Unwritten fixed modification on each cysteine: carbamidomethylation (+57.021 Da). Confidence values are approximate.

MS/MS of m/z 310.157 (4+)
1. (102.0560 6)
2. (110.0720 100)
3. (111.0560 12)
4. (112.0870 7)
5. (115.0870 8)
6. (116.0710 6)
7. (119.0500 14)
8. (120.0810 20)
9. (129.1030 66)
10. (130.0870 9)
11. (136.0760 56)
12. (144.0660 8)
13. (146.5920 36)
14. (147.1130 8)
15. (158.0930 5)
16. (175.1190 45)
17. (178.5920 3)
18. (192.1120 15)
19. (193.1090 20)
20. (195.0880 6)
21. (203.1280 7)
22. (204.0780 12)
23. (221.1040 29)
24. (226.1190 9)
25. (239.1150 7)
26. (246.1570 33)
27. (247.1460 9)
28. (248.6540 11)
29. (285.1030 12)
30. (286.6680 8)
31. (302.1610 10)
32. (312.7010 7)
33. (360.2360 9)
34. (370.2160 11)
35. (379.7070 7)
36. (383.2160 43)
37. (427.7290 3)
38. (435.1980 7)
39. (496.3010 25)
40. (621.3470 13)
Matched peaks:
| m/z | ion |
|---|---|
| 175.1190 | y1 +R |
| 246.1570 | y2 +A |
| 383.2160 | y3 +H |
| 192.1120 | y3²⁺ |
| 496.3010 | y4 +I |
| 248.6540 | y4²⁺ |
| 312.7010 | y5²⁺ +K |
| 370.2160 | y6²⁺ +D |
| 247.1460 | y6³⁺ |
| 427.7290 | y7²⁺ +D |
| 285.1030 | b2 +HM(ox) |
| 158.0930 | y1-NH3 |
| 221.1040 | b2-CH4SO |
| 435.1980 | b4-CH4SO |
| 110.0720 | immonium H |
| 112.0870 | immonium R-NH3 |
Possible sequences:
- HM(ox)VDDKIHAR [99%]
Theoretical neutral mass: 1236.6033 Da; Matched intensity: 50%; Backbone bonds with an ion: 8 of 9; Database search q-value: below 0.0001; Protein match: DNA-directed RNA polymerase subunit beta (NCU05120, Q7RYF4); Position in protein: 1158-1167; Observed mass: 1236.599 Da; Residues whose order the peaks leave open: H1-M2

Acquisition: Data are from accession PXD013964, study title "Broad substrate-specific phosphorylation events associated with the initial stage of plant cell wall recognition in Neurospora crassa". The biological material was derived from Neurospora crassa. Sample details: strain: FGSC 2489; genotype: wild type; medium: Vogel's salts, pre-grown on 2% sucrose; treatment: cellobiose; dose: 0.5%; time: 2 minute. Protease: trypsin. Measured on Q Exactive.